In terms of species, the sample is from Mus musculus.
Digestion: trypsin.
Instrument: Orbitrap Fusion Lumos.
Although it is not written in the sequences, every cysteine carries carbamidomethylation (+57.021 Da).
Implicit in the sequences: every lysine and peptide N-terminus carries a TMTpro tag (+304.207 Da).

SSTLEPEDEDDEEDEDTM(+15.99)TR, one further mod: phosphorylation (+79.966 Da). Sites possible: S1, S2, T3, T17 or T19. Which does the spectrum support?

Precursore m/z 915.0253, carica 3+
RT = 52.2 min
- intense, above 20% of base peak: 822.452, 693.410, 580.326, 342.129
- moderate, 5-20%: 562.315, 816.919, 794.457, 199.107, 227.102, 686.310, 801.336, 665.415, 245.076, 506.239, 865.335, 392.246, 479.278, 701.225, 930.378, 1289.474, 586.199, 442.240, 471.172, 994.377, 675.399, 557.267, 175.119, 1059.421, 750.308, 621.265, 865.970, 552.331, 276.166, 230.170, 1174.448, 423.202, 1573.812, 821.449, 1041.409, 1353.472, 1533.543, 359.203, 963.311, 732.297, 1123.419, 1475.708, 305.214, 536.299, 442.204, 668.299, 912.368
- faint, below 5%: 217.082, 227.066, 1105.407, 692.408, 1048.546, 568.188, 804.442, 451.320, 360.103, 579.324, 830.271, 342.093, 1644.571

Compatible with y2 at 276.166 and y3 at 423.202: T17. Not compatible: T19. Ion(s) b3 at 580.326, b4 at 693.410 and b5 at 822.452: match for T17, no match for T3. The signal assigned to b3 at 580.326, b4 at 693.410 and b5 at 822.452 is compatible with T17 and not with S2. Answer: T17 (SSTLEPEDEDDEEDEDT(+79.97)M(+15.99)TR).

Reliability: near certain
Annotation:
ion	m/z
y1	175.119
y2	276.166
y3	423.202
y7	963.311
b1	392.246
b2	479.278
b3	580.326
b4	693.410
b5	822.452
b7	1048.546
y3-CH4SO	359.203
y4-H3PO4	506.239
y4-H2O	586.199
y5-H3PO4	621.265
y5-H2O	701.225
y6-H3PO4	750.308
y6-H2O	830.271
y7-H3PO4	865.335
y8-H3PO4	994.377
y9-H3PO4	1123.419
y11-H3PO4	1353.472
b3-H2O	562.315
b4-H2O	675.399
b5-H2O	804.442
a3	552.331
a4	665.415
a5	794.457
int EP-CO	199.107
int ED-CO	217.082
int ED-H2O	227.066
int EP	227.102
int ED	245.076
int DED-H2O	342.093
int PED	342.129
int DED	360.103
int EPED	471.172
whole tag	305.214